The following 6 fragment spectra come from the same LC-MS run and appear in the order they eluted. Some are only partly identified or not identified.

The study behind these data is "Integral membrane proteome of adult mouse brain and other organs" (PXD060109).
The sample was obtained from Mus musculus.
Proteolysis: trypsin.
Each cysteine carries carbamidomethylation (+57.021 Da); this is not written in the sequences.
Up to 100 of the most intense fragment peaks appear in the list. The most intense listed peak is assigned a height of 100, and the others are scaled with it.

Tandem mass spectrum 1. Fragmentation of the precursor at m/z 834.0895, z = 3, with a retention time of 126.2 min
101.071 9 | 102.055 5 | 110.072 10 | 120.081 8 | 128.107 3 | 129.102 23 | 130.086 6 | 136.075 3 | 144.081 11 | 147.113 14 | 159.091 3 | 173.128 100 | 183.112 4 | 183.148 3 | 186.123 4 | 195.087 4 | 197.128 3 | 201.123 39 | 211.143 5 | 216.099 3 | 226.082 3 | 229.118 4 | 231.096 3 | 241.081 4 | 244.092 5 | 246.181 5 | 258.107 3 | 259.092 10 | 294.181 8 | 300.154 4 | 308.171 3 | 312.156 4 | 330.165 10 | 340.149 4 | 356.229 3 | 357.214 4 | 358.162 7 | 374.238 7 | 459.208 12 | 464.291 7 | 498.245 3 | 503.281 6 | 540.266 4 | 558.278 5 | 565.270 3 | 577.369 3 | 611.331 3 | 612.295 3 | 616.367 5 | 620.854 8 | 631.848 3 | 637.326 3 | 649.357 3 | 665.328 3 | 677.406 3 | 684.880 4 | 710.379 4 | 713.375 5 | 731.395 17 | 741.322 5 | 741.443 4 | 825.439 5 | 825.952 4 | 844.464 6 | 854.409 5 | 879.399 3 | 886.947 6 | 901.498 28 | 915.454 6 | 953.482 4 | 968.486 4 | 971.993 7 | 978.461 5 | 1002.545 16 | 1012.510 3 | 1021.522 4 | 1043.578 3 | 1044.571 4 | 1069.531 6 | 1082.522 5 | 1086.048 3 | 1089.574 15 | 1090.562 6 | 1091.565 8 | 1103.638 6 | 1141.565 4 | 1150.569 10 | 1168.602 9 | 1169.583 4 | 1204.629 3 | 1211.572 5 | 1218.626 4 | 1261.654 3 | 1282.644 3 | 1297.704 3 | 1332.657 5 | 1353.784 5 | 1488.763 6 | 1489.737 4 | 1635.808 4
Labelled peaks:
- 147.113: y1 +K
- 246.181: y2 +V
- 374.238: y3 +Q
- 503.281: y4 +E
- 616.367: y5 +L
- 731.395: y6 +S(fo)
- 844.464: y7 +L
- 901.498: y8 +G
- 1002.545: y9 +T
- 1089.574: y10 +S
- 1218.626: y11 +E
- 1332.657: y12 +N
- 1488.763: y14 +GV
- 1635.808: y15 +F
- 886.947: y16(2+) +H
- 915.454: y17(2+) +G
- 971.993: y18(2+) +L
- 1021.522: y19(2+) +V
- 1086.048: y20(2+) +E
- 1150.569: y21(2+) +E
- 201.123: b2 +TV
- 330.165: b3 +E
- 459.208: b4 +E
- 558.278: b5 +V
- 1012.510: b9
- 1069.531: b10 +G
- 1168.602: b11 +V
- 1282.644: b12 +N
- 129.102: y1-H2O
- 130.086: y1-NH3
- 356.229: y3-H2O
- 357.214: y3-NH3
- 713.375: y6-H2O
- 1141.565: y21-H2O(2+)
- 183.112: b2-H2O
- 312.156: b3-H2O
- 540.266: b5-H2O
- 710.379: b7-H2O
- 173.128: a2
- 195.087: int. GH
- 216.099: int. NE-CO
- 226.082: int. NE-H2O
- 229.118: int. VE
- 231.096: int. EE-CO
- 241.081: int. EE-H2O
- 244.092: int. NE
- 258.107: int. EQ
- 259.092: int. EE
- 308.171: int. LGH
- 340.149: int. VEE-H2O
- 358.162: int. VEE
- 101.071: Imm-Q
- 102.055: Imm-E
- 110.072: Imm-H
- 120.081: Imm-F
Top hit: TVEEVLGHFGVNESTGLS(fo)LEQVK (confidence 0.90)
Modified residues: formylation on S18 | Bonds covered: 21 of 22

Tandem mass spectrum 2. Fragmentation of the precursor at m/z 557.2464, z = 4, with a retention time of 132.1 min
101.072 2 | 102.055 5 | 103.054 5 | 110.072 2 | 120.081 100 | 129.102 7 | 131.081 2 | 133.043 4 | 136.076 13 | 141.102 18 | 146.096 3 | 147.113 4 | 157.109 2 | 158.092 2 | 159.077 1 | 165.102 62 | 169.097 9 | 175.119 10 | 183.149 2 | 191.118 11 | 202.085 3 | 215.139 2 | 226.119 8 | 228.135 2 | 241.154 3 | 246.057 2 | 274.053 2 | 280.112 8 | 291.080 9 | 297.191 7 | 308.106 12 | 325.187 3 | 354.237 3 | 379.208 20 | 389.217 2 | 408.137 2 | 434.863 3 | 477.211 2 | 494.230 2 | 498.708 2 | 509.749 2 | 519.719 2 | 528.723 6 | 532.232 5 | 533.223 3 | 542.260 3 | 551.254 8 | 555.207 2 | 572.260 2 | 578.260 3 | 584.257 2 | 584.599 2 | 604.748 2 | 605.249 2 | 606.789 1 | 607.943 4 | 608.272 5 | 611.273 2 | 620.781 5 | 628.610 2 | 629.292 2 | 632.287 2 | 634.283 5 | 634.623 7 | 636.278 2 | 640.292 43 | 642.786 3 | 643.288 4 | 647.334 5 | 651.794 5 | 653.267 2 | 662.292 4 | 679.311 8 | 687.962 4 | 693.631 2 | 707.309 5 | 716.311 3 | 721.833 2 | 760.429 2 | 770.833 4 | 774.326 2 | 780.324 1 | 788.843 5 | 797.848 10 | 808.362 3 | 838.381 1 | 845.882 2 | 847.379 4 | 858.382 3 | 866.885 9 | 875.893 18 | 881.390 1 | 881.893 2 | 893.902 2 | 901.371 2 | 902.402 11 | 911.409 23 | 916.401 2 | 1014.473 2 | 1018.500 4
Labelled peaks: no ion series assigned
Top hit: no peptide assigned

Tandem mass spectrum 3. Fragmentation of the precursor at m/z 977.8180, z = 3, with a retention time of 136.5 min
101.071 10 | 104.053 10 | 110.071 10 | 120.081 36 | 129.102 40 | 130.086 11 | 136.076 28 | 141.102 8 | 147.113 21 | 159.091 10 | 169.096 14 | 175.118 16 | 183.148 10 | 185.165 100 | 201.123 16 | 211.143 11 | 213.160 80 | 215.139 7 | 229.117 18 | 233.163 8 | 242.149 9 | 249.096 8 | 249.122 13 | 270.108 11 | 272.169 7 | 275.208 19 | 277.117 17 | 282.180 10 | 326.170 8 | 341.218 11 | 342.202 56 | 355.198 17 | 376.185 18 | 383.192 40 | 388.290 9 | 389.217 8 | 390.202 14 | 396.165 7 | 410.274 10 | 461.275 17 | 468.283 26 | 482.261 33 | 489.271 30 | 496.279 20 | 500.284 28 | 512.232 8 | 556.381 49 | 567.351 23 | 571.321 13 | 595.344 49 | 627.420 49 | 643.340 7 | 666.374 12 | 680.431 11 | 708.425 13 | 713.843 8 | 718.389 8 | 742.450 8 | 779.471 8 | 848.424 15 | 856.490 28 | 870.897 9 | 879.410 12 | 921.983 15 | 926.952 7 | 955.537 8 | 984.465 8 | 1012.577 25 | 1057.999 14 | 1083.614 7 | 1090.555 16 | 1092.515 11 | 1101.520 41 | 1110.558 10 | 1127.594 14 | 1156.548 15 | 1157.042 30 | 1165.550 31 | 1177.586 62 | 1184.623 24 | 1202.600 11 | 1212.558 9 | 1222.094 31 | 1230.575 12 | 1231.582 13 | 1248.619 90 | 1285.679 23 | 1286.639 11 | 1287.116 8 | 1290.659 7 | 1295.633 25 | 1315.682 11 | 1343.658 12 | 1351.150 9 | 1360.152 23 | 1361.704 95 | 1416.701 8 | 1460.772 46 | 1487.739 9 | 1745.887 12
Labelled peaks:
- 147.113: y1 +K
- 275.208: y2 +K
- 388.290: y3 +L
- 556.381: y5 +PA
- 627.420: y6 +A
- 742.450: y7 +D
- 856.490: y8 +N
- 1012.577: y10 +GV
- 1127.594: y11 +D
- 1184.623: y12 +G
- 1285.679: y13 +T
- 643.340: y13(2+)
- 1416.701: y14 +M
- 1487.739: y15 +A
- 926.952: y18(2+) +E(na)IT
- 984.465: y19(2+) +D
- 1057.999: y20(2+) +F
- 1101.520: y21(2+) +S
- 1165.550: y22(2+) +Q
- 1222.094: y23(2+) +L
- 1295.633: y24(2+) +F
- 1360.152: y25(2+) +E
- 213.160: b2 +IV
- 342.202: b3 +E
- 489.271: b4 +F
- 1230.575: b10
- 1343.658: b11 +I
- 129.102: y1-H2O
- 130.086: y1-NH3
- 1110.558: y11-NH3
- 1092.515: y21-H2O(2+)
- 1156.548: y22-H2O(2+)
- 1157.042: y22-NH3(2+)
- 1286.639: y24-H2O(2+)
- 1287.116: y24-NH3(2+)
- 1351.150: y25-H2O(2+)
- 1212.558: b10-H2O
- 185.165: a2
- 461.275: a4
- 141.102: int. AP-CO
- 169.096: int. AP
- 201.123: int. VE-CO
- 215.139: int. IT
- 229.117: int. VE
- 242.149: int. LQ
- 249.122: int. EF-CO
- 277.117: int. EF
- 282.180: int. PAL
- 376.185: int. VEF
- 389.217: int. FLQ
- 390.202: int. EFL
- 410.274: int. PALK
- 101.071: Imm-Q
- 104.053: Imm-M
- 120.081: Imm-F
- 1231.582: b10 13C
Top hit: IVEFLQSFDEITAMTGDGVNDAPALKK with a sodium ion in place of a proton (+21.982 Da) (unlocalised) (confidence 0.90)

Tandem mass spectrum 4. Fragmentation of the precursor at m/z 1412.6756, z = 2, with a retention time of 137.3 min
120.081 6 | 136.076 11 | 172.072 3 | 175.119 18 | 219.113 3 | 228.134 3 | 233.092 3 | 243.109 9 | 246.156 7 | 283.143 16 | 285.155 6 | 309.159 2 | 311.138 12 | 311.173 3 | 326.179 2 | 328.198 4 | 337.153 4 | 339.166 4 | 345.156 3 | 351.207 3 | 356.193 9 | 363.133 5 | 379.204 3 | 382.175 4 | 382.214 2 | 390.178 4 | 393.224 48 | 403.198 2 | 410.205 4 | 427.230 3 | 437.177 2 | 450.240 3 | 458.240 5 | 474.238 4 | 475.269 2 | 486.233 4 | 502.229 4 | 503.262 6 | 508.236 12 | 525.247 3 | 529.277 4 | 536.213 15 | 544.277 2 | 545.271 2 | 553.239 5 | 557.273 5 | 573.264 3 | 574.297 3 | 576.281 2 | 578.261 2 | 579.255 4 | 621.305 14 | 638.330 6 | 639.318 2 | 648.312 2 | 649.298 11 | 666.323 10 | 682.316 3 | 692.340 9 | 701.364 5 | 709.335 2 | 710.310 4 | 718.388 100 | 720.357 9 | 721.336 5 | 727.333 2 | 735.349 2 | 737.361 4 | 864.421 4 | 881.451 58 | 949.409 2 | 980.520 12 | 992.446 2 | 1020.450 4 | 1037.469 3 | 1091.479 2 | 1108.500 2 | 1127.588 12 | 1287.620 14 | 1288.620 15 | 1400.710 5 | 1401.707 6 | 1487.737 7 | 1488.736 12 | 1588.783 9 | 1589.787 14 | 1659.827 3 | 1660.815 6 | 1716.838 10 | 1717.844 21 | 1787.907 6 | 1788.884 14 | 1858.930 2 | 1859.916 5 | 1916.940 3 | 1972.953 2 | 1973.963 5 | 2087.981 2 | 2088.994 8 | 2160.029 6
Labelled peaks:
- 175.119: y1 +R
- 246.156: y2 +A
- 393.224: y3 +F
- 718.388: y6 +PLD
- 881.451: y7 +Y
- 980.520: y8 +V
- 1127.588: y9 +F
- 1287.620: y10 +C
- 1400.710: y11 +L
- 1487.737: y12 +S
- 1588.783: y13 +T
- 1659.827: y14 +A
- 1716.838: y15 +G
- 1858.930: y17 +AA
- 1972.953: y19 +GG
- 2087.981: y20 +S(fo)
- 311.138: b2 +YF
- 382.175: b3 +A
- 553.239: b5 +GN
- 666.323: b6 +L
- 737.361: b7 +A
- 1037.469: b11
- 1108.500: b12 +A
- 701.364: y6-NH3
- 864.421: y7-NH3
- 536.213: b5-NH3
- 648.312: b6-H2O
- 649.298: b6-NH3
- 949.409: b10-NH3
- 1020.450: b11-NH3
- 1091.479: b12-NH3
- 283.143: a2
- 525.247: a5
- 638.330: a6
- 172.072: int. GN
- 219.113: int. FA
- 228.134: int. NL
- 243.109: int. AGN
- 285.155: int. GNL
- 356.193: int. AGNL
- 390.178: int. FAGN
- 410.205: int. FVY
- 544.277: int. PLDFA
- 120.081: Imm-F
- 136.076: Imm-Y
- 1288.620: y10 13C
- 1401.707: y11 13C
- 1488.736: y12 13C
- 1589.787: y13 13C
Top hit: YFAGNLAS(fo)GGAAGATSLCFVYPLDFAR (confidence 0.90)
Modified residues: formylation on S8 | Bonds covered: 21 of 26

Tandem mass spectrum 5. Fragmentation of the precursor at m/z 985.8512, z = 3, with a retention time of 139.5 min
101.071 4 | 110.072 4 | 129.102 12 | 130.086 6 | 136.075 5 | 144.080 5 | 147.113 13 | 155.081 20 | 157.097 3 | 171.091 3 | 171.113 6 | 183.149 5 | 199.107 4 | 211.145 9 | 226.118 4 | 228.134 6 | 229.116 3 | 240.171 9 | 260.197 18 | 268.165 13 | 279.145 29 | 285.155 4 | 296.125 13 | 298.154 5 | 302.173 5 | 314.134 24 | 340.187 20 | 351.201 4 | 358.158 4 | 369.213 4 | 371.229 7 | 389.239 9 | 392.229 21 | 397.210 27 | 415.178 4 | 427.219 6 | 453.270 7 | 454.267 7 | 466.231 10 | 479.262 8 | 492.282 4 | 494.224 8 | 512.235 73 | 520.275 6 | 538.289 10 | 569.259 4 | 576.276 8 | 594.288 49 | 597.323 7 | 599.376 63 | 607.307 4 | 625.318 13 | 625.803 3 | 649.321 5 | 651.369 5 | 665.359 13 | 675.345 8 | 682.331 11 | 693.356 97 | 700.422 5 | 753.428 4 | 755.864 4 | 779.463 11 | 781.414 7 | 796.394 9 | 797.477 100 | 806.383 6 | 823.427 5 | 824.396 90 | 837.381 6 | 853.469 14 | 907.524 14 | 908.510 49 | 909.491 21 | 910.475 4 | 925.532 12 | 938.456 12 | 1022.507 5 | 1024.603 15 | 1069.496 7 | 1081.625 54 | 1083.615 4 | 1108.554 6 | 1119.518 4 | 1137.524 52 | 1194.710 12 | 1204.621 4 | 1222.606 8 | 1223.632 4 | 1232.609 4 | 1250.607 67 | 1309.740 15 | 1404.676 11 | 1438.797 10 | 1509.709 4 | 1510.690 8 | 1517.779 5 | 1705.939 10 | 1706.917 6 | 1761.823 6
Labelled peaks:
- 147.113: y1 +K
- 260.197: y2 +L
- 389.239: y3 +E
- 599.376: y5 +PL
- 700.422: y6 +T
- 797.477: y7 +P
- 925.532: y8 +Q
- 1024.603: y9 +V
- 1081.625: y10 +G
- 1194.710: y11 +L
- 1309.740: y12 +D
- 1705.939: y16
- 853.469: y16(2+)
- 279.145: b2 +(fo)-IH
- 392.229: b3 +I
- 479.262: b4 +S
- 594.288: b5 +D
- 693.356: b6 +V
- 824.396: b7 +M
- 1137.524: b10 +PTD
- 1250.607: b11 +L
- 625.803: b11(2+)
- 1404.676: b13 +PG
- 1517.779: b14 +L
- 1761.823: b16 +ED
- 129.102: y1-H2O
- 130.086: y1-NH3
- 371.229: y3-H2O
- 779.463: y7-H2O
- 907.524: y8-H2O
- 908.510: y8-NH3
- 454.267: y8-H2O(2+)
- 576.276: b5-H2O
- 675.345: b6-H2O
- 806.383: b7-H2O
- 1119.518: b10-H2O
- 1232.609: b11-H2O
- 665.359: a6
- 1222.606: a11
- 155.081: int. PG
- 157.097: int. GV
- 171.113: int. GL
- 183.149: int. LP-CO
- 199.107: int. PT
- 211.145: int. LP
- 226.118: int. QP
- 228.134: int. VQ
- 229.116: int. DL
- 268.165: int. LPG
- 285.155: int. GVQ
- 296.125: int. PTD-H2O
- 314.134: int. PTD
- 340.187: int. PLE
- 358.158: int. LED
- 397.210: int. PGLE
- 427.219: int. PTDL
- 453.270: int. PLEL
- 512.235: int. PGLED
- 538.289: int. PTPLE
- 625.318: int. PGLEDL
- 651.369: int. PTPLEL
- 101.071: Imm-Q
- 110.072: Imm-H
Top hit: (fo)-IHISDVMPTDLPGLEDLGVQPTPLELK (confidence 0.90)
Modified residues: formylation on the N-terminus | Bonds covered: 21 of 26

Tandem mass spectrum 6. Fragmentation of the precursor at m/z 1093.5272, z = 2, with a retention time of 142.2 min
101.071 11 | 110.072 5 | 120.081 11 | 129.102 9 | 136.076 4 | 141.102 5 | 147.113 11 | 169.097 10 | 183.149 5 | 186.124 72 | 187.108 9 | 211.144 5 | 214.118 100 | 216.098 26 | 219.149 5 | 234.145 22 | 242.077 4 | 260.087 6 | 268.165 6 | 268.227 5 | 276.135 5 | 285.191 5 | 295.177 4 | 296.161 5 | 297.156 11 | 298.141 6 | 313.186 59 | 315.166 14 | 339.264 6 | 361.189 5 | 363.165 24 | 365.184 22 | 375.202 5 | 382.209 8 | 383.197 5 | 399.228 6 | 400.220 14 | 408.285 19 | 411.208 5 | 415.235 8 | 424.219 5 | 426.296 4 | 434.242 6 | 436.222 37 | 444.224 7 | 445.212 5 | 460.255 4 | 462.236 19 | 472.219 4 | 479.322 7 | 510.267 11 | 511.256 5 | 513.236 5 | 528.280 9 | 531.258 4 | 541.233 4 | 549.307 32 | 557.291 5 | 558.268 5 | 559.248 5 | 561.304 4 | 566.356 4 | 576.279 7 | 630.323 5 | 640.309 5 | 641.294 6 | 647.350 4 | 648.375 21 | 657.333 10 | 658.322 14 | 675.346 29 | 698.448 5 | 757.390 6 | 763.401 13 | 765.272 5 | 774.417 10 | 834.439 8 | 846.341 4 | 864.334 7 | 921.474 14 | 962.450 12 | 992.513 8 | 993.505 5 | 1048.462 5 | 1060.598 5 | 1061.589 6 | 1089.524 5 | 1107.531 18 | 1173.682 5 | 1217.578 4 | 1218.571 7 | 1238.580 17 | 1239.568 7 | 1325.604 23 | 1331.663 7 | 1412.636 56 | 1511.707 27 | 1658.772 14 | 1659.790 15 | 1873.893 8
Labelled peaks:
- 147.113: y1 +K
- 234.145: y2 +S
- 365.184: y3 +M
- 436.222: y4 +A
- 549.307: y5 +L
- 648.375: y6 +V
- 763.401: y7 +D
- 834.439: y8 +A
- 921.474: y9 +S
- 992.513: y10 +A
- 1107.531: y11 +S(fo)
- 1238.580: y12 +M
- 1325.604: y13 +S
- 1412.636: y14 +S
- 1511.707: y15 +V
- 1658.772: y16 +F
- 214.118: b2 +NV
- 313.186: b3 +V
- 400.220: b4 +S
- 528.280: b5 +Q
- 675.346: b6 +F
- 774.417: b7 +V
- 129.102: y1-H2O
- 1089.524: y11-H2O
- 295.177: b3-H2O
- 296.161: b3-NH3
- 382.209: b4-H2O
- 383.197: b4-NH3
- 510.267: b5-H2O
- 511.256: b5-NH3
- 657.333: b6-H2O
- 658.322: b6-NH3
- 757.390: b7-NH3
- 186.124: a2
- 285.191: a3
- 647.350: a6
- 169.097: int. VS-H2O
- 187.108: int. VS
- 216.098: int. SQ
- 276.135: int. QF
- 297.156: int. VSQ-H2O
- 315.166: int. VSQ
- 363.165: int. SQF
- 375.202: int. QFV
- 415.235: int. VLAM
- 462.236: int. VSQF
- 101.071: Imm-Q
- 120.081: Imm-F
- 1659.790: y16 13C
Top hit: NVVSQFVSSMS(fo)ASADVLAMSK (confidence 0.90)
Modified residues: formylation on S11 | Bonds covered: 19 of 20